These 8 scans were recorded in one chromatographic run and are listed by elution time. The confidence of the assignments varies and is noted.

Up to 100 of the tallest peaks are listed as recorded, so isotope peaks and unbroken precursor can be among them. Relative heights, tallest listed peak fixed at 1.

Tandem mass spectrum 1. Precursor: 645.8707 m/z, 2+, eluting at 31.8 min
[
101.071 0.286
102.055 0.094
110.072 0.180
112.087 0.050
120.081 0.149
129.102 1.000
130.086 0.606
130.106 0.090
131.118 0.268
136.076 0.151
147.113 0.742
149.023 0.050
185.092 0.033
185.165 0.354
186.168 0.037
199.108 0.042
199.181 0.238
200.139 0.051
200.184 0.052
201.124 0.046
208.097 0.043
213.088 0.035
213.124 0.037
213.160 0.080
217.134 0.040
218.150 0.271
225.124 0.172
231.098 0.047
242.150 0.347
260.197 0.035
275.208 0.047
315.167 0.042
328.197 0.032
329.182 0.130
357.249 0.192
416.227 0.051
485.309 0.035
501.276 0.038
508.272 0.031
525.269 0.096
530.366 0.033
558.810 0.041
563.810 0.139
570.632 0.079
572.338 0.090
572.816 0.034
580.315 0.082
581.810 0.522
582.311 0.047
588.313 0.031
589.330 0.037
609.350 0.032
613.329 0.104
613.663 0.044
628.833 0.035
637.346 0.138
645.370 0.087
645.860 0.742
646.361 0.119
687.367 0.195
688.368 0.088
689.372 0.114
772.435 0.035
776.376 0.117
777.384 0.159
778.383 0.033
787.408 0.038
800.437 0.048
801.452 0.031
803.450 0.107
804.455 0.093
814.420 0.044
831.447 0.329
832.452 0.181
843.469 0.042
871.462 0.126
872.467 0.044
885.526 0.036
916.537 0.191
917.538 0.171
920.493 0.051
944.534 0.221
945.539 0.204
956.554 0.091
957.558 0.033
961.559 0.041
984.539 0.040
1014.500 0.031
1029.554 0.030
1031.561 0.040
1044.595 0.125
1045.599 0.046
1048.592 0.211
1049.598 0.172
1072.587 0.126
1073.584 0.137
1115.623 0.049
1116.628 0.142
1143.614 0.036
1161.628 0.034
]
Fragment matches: 147.113 -> y1 | 218.150 -> y2 | 885.526 -> y8 | 1048.592 -> y9 | 242.150 -> b2 | 689.372 -> b5 | 831.447 -> b7 | 416.227 -> b7^2 | 944.534 -> b8 | 1072.587 -> b9 | 129.102 -> y1-H2O | 130.086 -> y1-NH3 | 200.139 -> y2-H2O | 201.124 -> y2-NH3 | 328.197 -> y3-H2O | 329.182 -> y3-NH3 | 1031.561 -> y9-NH3 | 580.315 -> y10-NH3^2 | 225.124 -> b2-NH3 | 814.420 -> b7-NH3 | 803.450 -> a7 | 916.537 -> a8 | 1044.595 -> a9 | 645.370 -> precursor^2 | 101.071 -> Q immonium | 112.087 -> R-NH3 immonium | 136.076 -> Y immonium | 130.106 -> y1-H2O isotope | 804.455 -> a7 isotope | 832.452 -> b7 isotope | 917.538 -> a8 isotope | 945.539 -> b8 isotope | 1045.599 -> a9 isotope | 1049.598 -> y9 isotope | 1073.584 -> b9 isotope
Best match: LQYQRAALQAK selected as M+1, very high, 99%
Taxon: Mus musculus
Residues the ladder does not order: L1-Q2, Q4-R5

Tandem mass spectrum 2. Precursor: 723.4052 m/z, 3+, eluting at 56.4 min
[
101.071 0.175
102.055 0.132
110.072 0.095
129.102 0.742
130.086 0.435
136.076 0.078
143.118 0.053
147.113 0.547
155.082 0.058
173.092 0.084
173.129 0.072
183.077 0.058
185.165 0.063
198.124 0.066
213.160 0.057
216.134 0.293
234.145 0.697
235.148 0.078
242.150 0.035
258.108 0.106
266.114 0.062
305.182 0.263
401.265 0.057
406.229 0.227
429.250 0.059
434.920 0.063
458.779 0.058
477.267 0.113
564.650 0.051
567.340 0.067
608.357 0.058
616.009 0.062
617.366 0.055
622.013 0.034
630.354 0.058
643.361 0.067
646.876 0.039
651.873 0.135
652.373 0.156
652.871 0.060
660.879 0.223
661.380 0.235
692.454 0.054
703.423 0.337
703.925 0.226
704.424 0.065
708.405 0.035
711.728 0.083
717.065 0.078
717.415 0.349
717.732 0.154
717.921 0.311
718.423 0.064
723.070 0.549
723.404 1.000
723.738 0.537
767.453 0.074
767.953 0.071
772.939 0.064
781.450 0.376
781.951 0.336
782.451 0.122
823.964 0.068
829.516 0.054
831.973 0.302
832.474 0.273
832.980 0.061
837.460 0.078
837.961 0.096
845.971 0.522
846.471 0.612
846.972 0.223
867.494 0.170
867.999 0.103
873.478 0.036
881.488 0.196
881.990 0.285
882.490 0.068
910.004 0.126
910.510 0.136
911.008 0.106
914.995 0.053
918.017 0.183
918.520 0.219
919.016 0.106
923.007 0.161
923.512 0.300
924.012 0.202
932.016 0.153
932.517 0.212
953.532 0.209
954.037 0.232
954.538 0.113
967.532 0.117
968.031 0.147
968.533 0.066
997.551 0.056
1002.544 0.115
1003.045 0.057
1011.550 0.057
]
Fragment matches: 147.113 -> y1 | 234.145 -> y2 | 305.182 -> y3 | 406.229 -> y4 | 477.267 -> y5 | 213.160 -> b2 | 617.366 -> b11^2 | 660.879 -> b12^2 | 717.415 -> b13^2 | 781.450 -> b14^2 | 845.971 -> b15^2 | 881.488 -> b16^2 | 932.016 -> b17^2 | 967.532 -> b18^2 | 129.102 -> y1-H2O | 130.086 -> y1-NH3 | 216.134 -> y2-H2O | 692.454 -> b6-NH3 | 829.516 -> b7-NH3 | 458.779 -> b8-NH3^2 | 608.357 -> b11-H2O^2 | 651.873 -> b12-H2O^2 | 772.939 -> b14-NH3^2 | 837.460 -> b15-NH3^2 | 923.007 -> b17-H2O^2 | 1002.544 -> b19-NH3^2 | 185.165 -> a2 | 717.065 -> precursor-H2O^3 | 723.070 -> precursor^3 | 155.082 -> AT-H2O internal | 173.092 -> AT internal | 242.150 -> IQ internal | 258.108 -> QE internal | 101.071 -> Q immonium | 102.055 -> E immonium | 110.072 -> H immonium | 235.148 -> y2 isotope | 652.373 -> b12-H2O^2 isotope | 652.871 -> b12-H2O^2 2nd isotope | 661.380 -> b12^2 isotope | 717.921 -> b13^2 isotope | 718.423 -> b13^2 2nd isotope | 723.404 -> precursor^3 isotope | 723.738 -> precursor^3 2nd isotope | 781.951 -> b14^2 isotope | 782.451 -> b14^2 2nd isotope | 837.961 -> b15-NH3^2 isotope | 846.471 -> b15^2 isotope | 846.972 -> b15^2 2nd isotope | 881.990 -> b16^2 isotope | 882.490 -> b16^2 2nd isotope | 923.512 -> b17-H2O^2 isotope | 924.012 -> b17-H2O^2 2nd isotope | 932.517 -> b17^2 isotope | 968.031 -> b18^2 isotope | 968.533 -> b18^2 2nd isotope | 1003.045 -> b19-NH3^2 isotope
Best match: IVARRLHSAQTSIQEATASK selected as M+1, very high, 99%
Taxon: Mus musculus
Residues the ladder does not order: I1-V2, A3-T11

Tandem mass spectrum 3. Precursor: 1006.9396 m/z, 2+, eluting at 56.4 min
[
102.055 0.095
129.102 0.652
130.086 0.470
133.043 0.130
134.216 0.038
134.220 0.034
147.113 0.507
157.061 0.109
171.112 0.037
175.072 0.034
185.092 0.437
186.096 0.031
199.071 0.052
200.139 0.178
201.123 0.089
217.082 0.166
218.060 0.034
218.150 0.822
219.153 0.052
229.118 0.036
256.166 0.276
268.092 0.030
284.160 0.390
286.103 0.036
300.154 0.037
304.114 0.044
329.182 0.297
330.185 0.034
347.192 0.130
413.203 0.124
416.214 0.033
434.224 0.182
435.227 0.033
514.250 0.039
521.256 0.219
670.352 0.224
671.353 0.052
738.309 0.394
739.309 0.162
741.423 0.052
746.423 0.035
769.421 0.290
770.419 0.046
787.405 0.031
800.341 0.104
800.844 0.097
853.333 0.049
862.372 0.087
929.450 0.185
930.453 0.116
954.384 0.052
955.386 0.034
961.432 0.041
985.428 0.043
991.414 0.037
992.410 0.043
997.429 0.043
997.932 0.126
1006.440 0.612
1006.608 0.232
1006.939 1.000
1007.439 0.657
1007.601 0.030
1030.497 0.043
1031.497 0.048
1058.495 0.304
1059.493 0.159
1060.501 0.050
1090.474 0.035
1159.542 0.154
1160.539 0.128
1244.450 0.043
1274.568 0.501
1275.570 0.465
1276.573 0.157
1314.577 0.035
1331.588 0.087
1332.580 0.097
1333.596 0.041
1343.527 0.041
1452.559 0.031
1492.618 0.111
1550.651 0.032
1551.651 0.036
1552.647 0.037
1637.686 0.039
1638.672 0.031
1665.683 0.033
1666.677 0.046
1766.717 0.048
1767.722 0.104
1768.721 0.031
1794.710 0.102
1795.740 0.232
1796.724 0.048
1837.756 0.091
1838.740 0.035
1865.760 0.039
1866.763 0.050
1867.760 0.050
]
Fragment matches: 147.113 -> y1 | 218.150 -> y2 | 347.192 -> y3 | 434.224 -> y4 | 521.256 -> y5 | 738.309 -> y7 | 853.333 -> y8 | 954.384 -> y9 | 800.341 -> y14^2 | 1332.580 -> b12 | 1492.618 -> b13 | 1666.677 -> b15 | 1866.763 -> b17 | 129.102 -> y1-H2O | 130.086 -> y1-NH3 | 200.139 -> y2-H2O | 201.123 -> y2-NH3 | 329.182 -> y3-H2O | 416.214 -> y4-H2O | 1314.577 -> b12-H2O | 997.932 -> precursor-H2O^2 | 1006.939 -> precursor^2 | 286.103 -> SSE-H2O internal | 300.154 -> AVE internal | 304.114 -> SSE internal | 102.055 -> E immonium | 133.043 -> C(cam) immonium | 219.153 -> y2 isotope | 330.185 -> y3-H2O isotope | 435.227 -> y4 isotope | 739.309 -> y7 isotope | 800.844 -> y14^2 isotope | 955.386 -> y9 isotope | 1007.439 -> precursor^2 isotope | 1867.760 -> b17 isotope
Best match: [Carbamyl]-AAVETRVC[Carbamidomethyl]ETDGC[Carbamidomethyl]SSEAK, high, 85%
Mass error: +3.5 ppm
Taxon: Mus musculus
Residues the ladder does not order: A1-E4, T5-E9

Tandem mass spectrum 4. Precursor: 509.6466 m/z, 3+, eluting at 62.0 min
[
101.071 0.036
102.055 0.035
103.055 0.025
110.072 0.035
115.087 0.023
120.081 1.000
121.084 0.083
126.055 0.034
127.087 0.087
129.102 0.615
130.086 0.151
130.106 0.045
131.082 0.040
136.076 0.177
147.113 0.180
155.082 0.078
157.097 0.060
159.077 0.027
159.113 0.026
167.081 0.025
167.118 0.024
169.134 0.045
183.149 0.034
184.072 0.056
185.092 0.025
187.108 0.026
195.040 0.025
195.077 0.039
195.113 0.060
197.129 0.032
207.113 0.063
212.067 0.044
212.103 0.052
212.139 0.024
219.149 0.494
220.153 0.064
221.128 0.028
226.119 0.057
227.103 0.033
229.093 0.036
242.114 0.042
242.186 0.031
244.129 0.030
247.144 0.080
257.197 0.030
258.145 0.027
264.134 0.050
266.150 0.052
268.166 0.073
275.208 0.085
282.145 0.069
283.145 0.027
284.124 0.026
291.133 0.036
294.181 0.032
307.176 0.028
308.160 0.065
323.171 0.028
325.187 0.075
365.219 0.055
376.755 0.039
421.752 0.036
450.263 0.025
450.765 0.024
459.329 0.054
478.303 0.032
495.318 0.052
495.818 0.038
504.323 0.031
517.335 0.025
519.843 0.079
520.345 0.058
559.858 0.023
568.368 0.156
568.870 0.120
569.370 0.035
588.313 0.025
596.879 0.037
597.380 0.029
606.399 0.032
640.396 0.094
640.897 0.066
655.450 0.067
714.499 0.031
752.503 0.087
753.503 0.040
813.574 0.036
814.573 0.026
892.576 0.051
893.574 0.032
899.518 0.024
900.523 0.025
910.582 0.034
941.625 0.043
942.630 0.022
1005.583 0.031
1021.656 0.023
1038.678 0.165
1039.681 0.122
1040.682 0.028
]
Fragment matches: 147.113 -> y1 | 275.208 -> y2 | 714.499 -> y6 | 813.574 -> y7 | 941.625 -> y8 | 1038.678 -> y9 | 519.843 -> y9^2 | 568.368 -> y10^2 | 596.879 -> y11^2 | 640.396 -> y12^2 | 247.144 -> b2 | 129.102 -> y1-H2O | 130.086 -> y1-NH3 | 257.197 -> y2-H2O | 1021.656 -> y9-NH3 | 559.858 -> y10-NH3^2 | 219.149 -> a2 | 127.087 -> GP-CO internal | 155.082 -> GP internal | 159.113 -> VS-CO internal | 167.118 -> PP-CO internal | 187.108 -> VS internal | 195.113 -> PP internal | 226.119 -> PQ internal | 242.114 -> SGP internal | 242.186 -> LK internal | 244.129 -> VSG internal | 323.171 -> PPQ internal | 325.187 -> PQV internal | 101.071 -> Q immonium | 120.081 -> F immonium | 121.084 -> F immonium isotope | 130.106 -> y1-H2O isotope | 220.153 -> a2 isotope | 520.345 -> y9^2 isotope | 568.870 -> y10^2 isotope | 569.370 -> y10^2 2nd isotope | 597.380 -> y11^2 isotope | 640.897 -> y12^2 isotope | 814.573 -> y7 isotope | 942.630 -> y8 isotope | 1039.681 -> y9 isotope | 1040.682 -> y9 2nd isotope
Best match: FVSGPPQVIRGLKK selected as M+1, very high, 99%
Taxon: Mus musculus
Residues the ladder does not order: F1-V2, I9-L12

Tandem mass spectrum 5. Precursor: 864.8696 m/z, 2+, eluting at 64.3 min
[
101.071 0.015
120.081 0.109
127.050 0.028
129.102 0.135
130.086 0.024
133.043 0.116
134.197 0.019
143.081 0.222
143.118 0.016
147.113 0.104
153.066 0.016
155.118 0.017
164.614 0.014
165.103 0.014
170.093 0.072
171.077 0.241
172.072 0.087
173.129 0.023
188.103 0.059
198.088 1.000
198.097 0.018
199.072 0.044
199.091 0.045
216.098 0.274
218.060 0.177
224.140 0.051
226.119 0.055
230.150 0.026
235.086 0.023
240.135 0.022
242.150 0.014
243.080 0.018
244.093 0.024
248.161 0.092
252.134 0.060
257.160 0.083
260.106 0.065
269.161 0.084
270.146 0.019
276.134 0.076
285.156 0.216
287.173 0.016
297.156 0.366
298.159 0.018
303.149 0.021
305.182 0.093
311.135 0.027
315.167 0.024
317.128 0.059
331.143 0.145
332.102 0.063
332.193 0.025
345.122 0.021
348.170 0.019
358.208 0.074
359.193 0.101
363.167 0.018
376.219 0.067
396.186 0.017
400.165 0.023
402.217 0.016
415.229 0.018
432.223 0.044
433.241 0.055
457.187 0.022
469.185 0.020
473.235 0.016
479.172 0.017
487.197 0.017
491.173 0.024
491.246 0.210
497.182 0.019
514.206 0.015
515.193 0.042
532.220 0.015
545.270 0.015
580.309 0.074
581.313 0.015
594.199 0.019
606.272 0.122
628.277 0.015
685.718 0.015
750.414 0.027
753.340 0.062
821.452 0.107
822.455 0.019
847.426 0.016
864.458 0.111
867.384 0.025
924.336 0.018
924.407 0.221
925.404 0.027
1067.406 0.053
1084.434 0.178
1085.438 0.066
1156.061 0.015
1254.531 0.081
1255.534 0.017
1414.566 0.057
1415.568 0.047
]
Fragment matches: 147.113 -> y1 | 248.161 -> y2 | 376.219 -> y3 | 491.246 -> y4 | 606.272 -> y5 | 753.340 -> y6 | 867.384 -> y7 | 924.407 -> y8 | 1084.434 -> y9 | 1254.531 -> y11 | 1414.566 -> y12 | 216.098 -> b2 | 315.167 -> b3 | 532.220 -> b5 | 129.102 -> y1-H2O | 130.086 -> y1-NH3 | 230.150 -> y2-H2O | 358.208 -> y3-H2O | 359.193 -> y3-NH3 | 473.235 -> y4-H2O | 1067.406 -> y9-NH3 | 198.088 -> b2-H2O | 297.156 -> b3-H2O | 457.187 -> b4-H2O | 514.206 -> b5-H2O | 188.103 -> a2 | 287.173 -> a3 | 172.072 -> GN internal | 218.060 -> C[Carbamidomethyl]G internal | 244.093 -> DQ internal | 260.106 -> VC[Carbamidomethyl] internal | 317.128 -> VC[Carbamidomethyl]G internal | 331.143 -> C[Carbamidomethyl]GL internal | 332.102 -> C[Carbamidomethyl]GN internal | 479.172 -> C[Carbamidomethyl]GNF internal | 491.173 -> C[Carbamidomethyl]GLC[Carbamidomethyl] internal | 101.071 -> Q immonium | 120.081 -> F immonium | 133.043 -> C(cam) immonium | 199.091 -> b2-H2O isotope | 298.159 -> b3-H2O isotope | 925.404 -> y8 isotope | 1085.438 -> y9 isotope | 1255.534 -> y11 isotope | 1415.568 -> y12 isotope
Best match: [Carbamidomethyl]-GTVC[Carbamidomethyl]GLC[Carbamidomethyl]GNFDDQTK, low, 45%

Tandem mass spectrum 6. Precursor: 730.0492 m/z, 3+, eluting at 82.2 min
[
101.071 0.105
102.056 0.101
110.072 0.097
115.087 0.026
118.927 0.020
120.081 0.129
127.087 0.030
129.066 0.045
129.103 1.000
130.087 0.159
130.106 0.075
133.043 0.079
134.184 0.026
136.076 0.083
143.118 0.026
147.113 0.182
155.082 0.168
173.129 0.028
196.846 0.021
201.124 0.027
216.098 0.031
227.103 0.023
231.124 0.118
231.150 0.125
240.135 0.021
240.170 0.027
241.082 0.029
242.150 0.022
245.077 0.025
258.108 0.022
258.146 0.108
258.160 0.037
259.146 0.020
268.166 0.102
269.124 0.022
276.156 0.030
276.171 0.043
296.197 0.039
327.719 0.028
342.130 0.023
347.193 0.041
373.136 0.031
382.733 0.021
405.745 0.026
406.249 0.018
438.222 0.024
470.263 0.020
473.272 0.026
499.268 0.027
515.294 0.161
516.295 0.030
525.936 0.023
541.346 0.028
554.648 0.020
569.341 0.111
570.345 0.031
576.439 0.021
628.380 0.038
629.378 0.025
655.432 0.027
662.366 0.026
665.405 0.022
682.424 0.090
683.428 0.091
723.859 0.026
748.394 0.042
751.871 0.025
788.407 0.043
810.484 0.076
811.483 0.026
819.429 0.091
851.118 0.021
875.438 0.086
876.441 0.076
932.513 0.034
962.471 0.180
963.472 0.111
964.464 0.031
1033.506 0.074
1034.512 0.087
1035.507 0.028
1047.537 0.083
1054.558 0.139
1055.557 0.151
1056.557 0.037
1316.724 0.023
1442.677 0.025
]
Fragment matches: 147.113 -> y1 | 515.294 -> y4 | 628.380 -> y5 | 788.407 -> y6 | 875.438 -> y7 | 438.222 -> y7^2 | 962.471 -> y8 | 1033.506 -> y9 | 569.341 -> b5 | 682.424 -> b6 | 810.484 -> b7 | 405.745 -> b7^2 | 470.263 -> b8^2 | 1054.558 -> b9 | 129.103 -> y1-H2O | 130.087 -> y1-NH3 | 269.124 -> b2-NH3 | 276.171 -> b5-H2O^2 | 665.405 -> b6-NH3 | 102.056 -> a1 | 258.160 -> a2 | 541.346 -> a5 | 240.135 -> VAS-H2O internal | 258.146 -> VAS internal | 373.136 -> QED internal | 101.071 -> Q immonium | 133.043 -> C(cam) immonium | 130.106 -> y1-H2O isotope | 259.146 -> VAS internal isotope | 406.249 -> b7^2 isotope | 516.295 -> y4 isotope | 570.345 -> b5 isotope | 629.378 -> y5 isotope | 683.428 -> b6 isotope | 811.483 -> b7 isotope | 876.441 -> y7 isotope | 963.472 -> y8 isotope | 1034.512 -> y9 isotope | 1035.507 -> y9 2nd isotope | 1055.557 -> b9 isotope | 1056.557 -> b9 2nd isotope
Best match: ERLGLIQEDVASSC[Carbamidomethyl]IPRDK selected as M+2, very high, 99%
Taxon: Mus musculus
Residues the ladder does not order: E1-L5, P16-D18

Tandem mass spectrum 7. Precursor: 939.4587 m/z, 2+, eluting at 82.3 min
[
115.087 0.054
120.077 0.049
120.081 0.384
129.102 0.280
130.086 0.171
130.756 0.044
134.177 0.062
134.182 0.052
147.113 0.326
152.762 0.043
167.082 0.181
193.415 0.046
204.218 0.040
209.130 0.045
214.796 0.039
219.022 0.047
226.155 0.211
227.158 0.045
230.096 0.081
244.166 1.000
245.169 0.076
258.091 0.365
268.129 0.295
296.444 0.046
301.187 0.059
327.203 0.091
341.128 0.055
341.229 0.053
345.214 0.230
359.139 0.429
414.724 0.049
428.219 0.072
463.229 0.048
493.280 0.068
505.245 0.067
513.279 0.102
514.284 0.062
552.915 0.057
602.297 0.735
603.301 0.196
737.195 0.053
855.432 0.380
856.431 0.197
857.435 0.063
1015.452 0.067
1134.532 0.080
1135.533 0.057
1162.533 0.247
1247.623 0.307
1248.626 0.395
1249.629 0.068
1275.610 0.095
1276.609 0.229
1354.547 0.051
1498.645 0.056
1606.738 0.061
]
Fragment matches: 147.113 -> y1 | 244.166 -> y2 | 345.214 -> y3 | 505.245 -> y4 | 602.297 -> y5 | 341.229 -> b3 | 513.279 -> b5 | 855.432 -> b8 | 428.219 -> b8^2 | 1162.533 -> b10 | 1275.610 -> b11 | 129.102 -> y1-H2O | 130.086 -> y1-NH3 | 226.155 -> y2-H2O | 327.203 -> y3-H2O | 1134.532 -> a10 | 1247.623 -> a11 | 230.096 -> PC[Carbamidomethyl]-CO internal | 258.091 -> PC[Carbamidomethyl] internal | 341.128 -> PC[Carbamidomethyl]T-H2O internal | 359.139 -> PC[Carbamidomethyl]T internal | 120.081 -> F immonium | 227.158 -> y2-H2O isotope | 245.169 -> y2 isotope | 514.284 -> b5 isotope | 603.301 -> y5 isotope | 856.431 -> b8 isotope | 857.435 -> b8 2nd isotope | 1135.533 -> a10 isotope | 1248.626 -> a11 isotope | 1249.629 -> a11 2nd isotope | 1276.609 -> b11 isotope
Best match: LARGDLNDC[Carbamidomethyl]FIPC[Carbamidomethyl]TPK selected as M+1, very high, 99%
Taxon: Mus musculus
Residues the ladder does not order: L1-R3, G4-D5, L6-D8, C9-F10

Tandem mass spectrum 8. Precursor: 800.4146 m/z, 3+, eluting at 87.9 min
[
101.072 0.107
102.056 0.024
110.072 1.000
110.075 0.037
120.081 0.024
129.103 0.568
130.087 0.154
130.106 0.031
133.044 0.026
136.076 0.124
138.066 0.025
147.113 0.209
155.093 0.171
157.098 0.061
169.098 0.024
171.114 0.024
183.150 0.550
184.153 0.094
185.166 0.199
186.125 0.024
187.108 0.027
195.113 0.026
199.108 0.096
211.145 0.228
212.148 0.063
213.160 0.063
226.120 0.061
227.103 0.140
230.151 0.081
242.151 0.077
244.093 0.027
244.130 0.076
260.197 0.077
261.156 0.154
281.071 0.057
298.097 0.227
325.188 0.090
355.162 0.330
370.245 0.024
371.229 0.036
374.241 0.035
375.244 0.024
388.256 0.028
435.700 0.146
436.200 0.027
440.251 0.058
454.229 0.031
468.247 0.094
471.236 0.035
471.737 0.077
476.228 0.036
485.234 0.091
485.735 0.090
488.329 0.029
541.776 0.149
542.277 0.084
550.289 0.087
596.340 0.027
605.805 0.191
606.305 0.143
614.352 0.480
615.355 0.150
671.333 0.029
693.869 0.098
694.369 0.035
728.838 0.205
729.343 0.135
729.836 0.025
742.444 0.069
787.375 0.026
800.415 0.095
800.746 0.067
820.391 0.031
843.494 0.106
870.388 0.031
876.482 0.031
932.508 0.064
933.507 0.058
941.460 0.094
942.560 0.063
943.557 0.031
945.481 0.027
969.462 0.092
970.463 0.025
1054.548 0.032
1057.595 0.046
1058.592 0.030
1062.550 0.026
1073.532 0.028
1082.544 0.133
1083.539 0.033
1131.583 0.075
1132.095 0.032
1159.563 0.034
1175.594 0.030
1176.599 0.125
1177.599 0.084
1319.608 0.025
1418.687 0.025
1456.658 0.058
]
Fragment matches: 147.113 -> y1 | 260.197 -> y2 | 388.256 -> y3 | 614.352 -> y5 | 742.444 -> y6 | 843.494 -> y7 | 942.560 -> y8 | 1057.595 -> y9 | 298.097 -> b2 | 870.388 -> b7 | 435.700 -> b7^2 | 969.462 -> b8 | 485.234 -> b8^2 | 1082.544 -> b9 | 541.776 -> b9^2 | 605.805 -> b10^2 | 671.333 -> b11^2 | 1456.658 -> b12 | 728.838 -> b12^2 | 941.460 -> b16^2 | 129.103 -> y1-H2O | 130.087 -> y1-NH3 | 370.245 -> y3-H2O | 371.229 -> y3-NH3 | 596.340 -> y5-H2O | 476.228 -> b8-H2O^2 | 820.391 -> b14-NH3^2 | 1054.548 -> a9 | 169.098 -> SV-H2O internal | 185.166 -> VL-CO internal | 187.108 -> SV internal | 199.108 -> PE-CO internal | 213.160 -> VL internal | 227.103 -> PE internal | 230.151 -> TK internal | 242.151 -> LQ internal | 355.162 -> PEQ internal | 468.247 -> PEQI internal | 101.072 -> Q immonium | 102.056 -> E immonium | 110.072 -> H immonium | 133.044 -> C(cam) immonium | 130.106 -> y1-H2O isotope | 436.200 -> b7^2 isotope | 485.735 -> b8^2 isotope | 542.277 -> b9^2 isotope | 606.305 -> b10^2 isotope | 615.355 -> y5 isotope | 729.343 -> b12^2 isotope | 943.557 -> y8 isotope | 970.463 -> b8 isotope | 1058.592 -> y9 isotope | 1083.539 -> b9 isotope
Best match: HC[Carbamidomethyl]SERLSVLQMDVTKPEQIK selected as M+1, very high, 99%
Taxon: Mus musculus
Residues the ladder does not order: H1-C2, S3-S7

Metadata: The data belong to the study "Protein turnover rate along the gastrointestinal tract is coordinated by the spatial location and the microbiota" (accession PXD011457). Sample source (organism): Mus musculus. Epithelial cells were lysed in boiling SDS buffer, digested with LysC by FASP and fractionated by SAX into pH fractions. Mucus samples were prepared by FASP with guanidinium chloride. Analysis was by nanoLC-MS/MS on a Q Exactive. Experimental condition: fraction: SAX fraction pH 11. Ions fragmented via HCD.